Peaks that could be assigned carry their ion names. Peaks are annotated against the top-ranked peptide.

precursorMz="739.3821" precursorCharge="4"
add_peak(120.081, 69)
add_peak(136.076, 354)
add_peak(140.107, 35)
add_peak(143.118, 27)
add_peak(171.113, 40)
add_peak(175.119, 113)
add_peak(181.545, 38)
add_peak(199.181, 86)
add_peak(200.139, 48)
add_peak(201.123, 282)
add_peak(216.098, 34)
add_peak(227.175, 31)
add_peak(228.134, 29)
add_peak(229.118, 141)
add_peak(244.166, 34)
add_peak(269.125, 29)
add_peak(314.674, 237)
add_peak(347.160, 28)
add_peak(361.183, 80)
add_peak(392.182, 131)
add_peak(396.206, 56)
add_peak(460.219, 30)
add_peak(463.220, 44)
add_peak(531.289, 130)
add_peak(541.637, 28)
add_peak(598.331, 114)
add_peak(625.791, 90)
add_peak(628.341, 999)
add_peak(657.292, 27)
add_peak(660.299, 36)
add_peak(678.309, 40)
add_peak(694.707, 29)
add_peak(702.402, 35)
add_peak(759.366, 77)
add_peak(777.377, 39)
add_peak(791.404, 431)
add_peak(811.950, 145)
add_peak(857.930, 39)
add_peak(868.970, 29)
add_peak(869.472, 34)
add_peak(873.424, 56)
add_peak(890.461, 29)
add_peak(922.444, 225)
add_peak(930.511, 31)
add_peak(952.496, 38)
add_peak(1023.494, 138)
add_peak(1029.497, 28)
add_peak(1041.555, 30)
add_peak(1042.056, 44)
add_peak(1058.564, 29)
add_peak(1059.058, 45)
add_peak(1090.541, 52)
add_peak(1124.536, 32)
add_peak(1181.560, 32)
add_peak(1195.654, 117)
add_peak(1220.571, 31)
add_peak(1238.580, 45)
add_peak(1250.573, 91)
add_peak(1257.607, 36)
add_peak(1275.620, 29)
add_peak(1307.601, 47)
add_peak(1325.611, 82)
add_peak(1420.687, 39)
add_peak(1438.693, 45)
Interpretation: no confident match
Neutral mass: 2953.499 Da

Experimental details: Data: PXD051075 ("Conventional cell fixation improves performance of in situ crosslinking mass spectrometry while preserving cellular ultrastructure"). The study's record names Escherichia coli and Homo sapiens. Recorded for this sample: strain: A549; material: cells; treatment: no fixation; dose: 1 mM labeling reagent; time: 30 min labeling; medium: Ham's F-12K with 10% FBS. Proteolysis was carried out with trypsin. Precursors were fragmented using HCD; instrument: Orbitrap Eclipse.